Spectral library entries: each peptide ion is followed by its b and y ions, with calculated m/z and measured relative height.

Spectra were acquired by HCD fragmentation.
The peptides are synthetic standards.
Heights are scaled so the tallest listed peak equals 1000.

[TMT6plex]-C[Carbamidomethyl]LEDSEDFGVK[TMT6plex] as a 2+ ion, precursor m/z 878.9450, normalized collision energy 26
1) 679.4340 1000 y4
2) 747.3544 910 b4
3) 1078.4561 830 b7
4) 1010.5356 730 y7
5) 376.2757 610 y1
6) 390.2009 330 b1
7) 632.3275 260 b3
8) 532.3656 250 y3
9) 1381.6143 250 b10
10) 1125.5625 210 y8
11) 503.2849 180 b2
12) 1254.6051 180 y9
13) 794.4610 170 y5
14) 1367.6892 170 y10
15) 963.4291 160 b6
16) 1282.5459 140 b9
17) 1225.5244 130 b8
18) 475.3441 90 y2
19) 834.3865 80 b5
20) 923.5035 60 y6

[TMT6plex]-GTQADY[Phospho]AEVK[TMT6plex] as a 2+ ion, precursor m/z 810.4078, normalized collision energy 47
1) 702.3620 1000 b5
2) 376.2757 930 y1
3) 516.2979 600 b3
4) 388.2393 590 b2
5) 287.1917 540 b1
6) 475.3441 390 y2
7) 587.3350 200 b4
8) 604.3867 160 y3
9) 945.3917 110 b6
10) 675.4238 100 y4
11) 918.4535 60 y5
12) 1145.4713 50 b8
13) 1016.4288 40 b7
14) 1033.4805 20 y6
15) 1104.5176 10 y7

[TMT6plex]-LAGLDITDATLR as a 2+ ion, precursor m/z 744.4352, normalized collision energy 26
1) 460.2878 1000 y4
2) 1028.5825 800 b8
3) 699.4238 630 b5
4) 789.4465 550 y7
5) 343.2543 420 b1
6) 1145.6161 380 y11
7) 175.1190 230 y1
8) 1074.5790 230 y10
9) 414.2914 220 b2
10) 812.5079 120 b6
11) 584.3969 110 b4
12) 904.4734 110 y8
13) 1200.6674 90 b10
14) 1313.7513 90 b11
15) 471.3128 80 b3
16) 1099.6196 70 b9
17) 1017.5575 40 y9
18) 288.2030 30 y2
19) 575.3148 30 y5
20) 913.5556 30 b7

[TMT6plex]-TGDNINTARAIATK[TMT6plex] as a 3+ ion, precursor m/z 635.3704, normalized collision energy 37
1) 701.4224 1000 y11++
2) 503.2663 840 b3
3) 548.3605 800 y3
4) 477.3234 440 y2
5) 617.3092 410 b4
6) 732.4817 380 y5
7) 586.8147 370 b9++
8) 661.4446 360 y4
9) 376.2757 350 y1
10) 730.3933 260 b5
11) 787.4466 260 y13++
12) 844.4362 200 b6
13) 331.2179 170 b1
14) 530.8375 100 y8++
15) 480.3136 90 y7++
16) 587.8589 90 y9++
17) 644.4009 80 y10++
18) 444.7950 70 y6++
19) 678.8753 70 b11++
20) 622.3333 60 b10++
21) 714.3939 60 b12++
22) 945.4839 60 b7
23) 388.2393 50 b2
24) 1016.5210 50 b8
25) 764.9177 40 b13++
26) 758.9359 30 y12++

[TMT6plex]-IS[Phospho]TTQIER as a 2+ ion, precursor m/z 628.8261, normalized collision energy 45
1) 175.1190 1000 y1
2) 343.2543 280 b1
3) 304.1616 100 y2
4) 417.2456 70 y3
5) 646.3519 70 y5
6) 747.3995 70 y6
7) 545.3042 60 y4
8) 840.4066 10 b5

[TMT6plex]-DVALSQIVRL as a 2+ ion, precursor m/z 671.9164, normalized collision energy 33
1) 606.3691 1000 b9++
2) 345.1971 730 b1
3) 843.4774 540 b6
4) 628.3867 450 b4
5) 998.6357 370 y9
6) 899.5673 340 y8
7) 515.3027 330 b3
8) 444.2656 320 b2
9) 715.4461 300 y6
10) 956.5614 280 b7
11) 828.5302 170 y7
12) 1055.6299 160 b8
13) 387.2714 90 y3
14) 288.2030 80 y2
15) 500.3555 50 y4

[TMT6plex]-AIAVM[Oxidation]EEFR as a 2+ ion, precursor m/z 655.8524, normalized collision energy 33
1) 322.1874 1000 y2
2) 301.2073 430 b1
3) 175.1190 420 y1
4) 584.3969 410 b4
5) 414.2914 330 b2
6) 485.3285 320 b3
7) 451.2299 230 y3
8) 989.5175 170 b7
9) 731.4323 70 b5
10) 860.4749 70 b6
11) 580.2725 50 y4
12) 897.4135 50 y7
13) 1010.4976 50 y8
14) 1136.5859 50 b8
15) 727.3079 20 y5
16) 826.3763 20 y6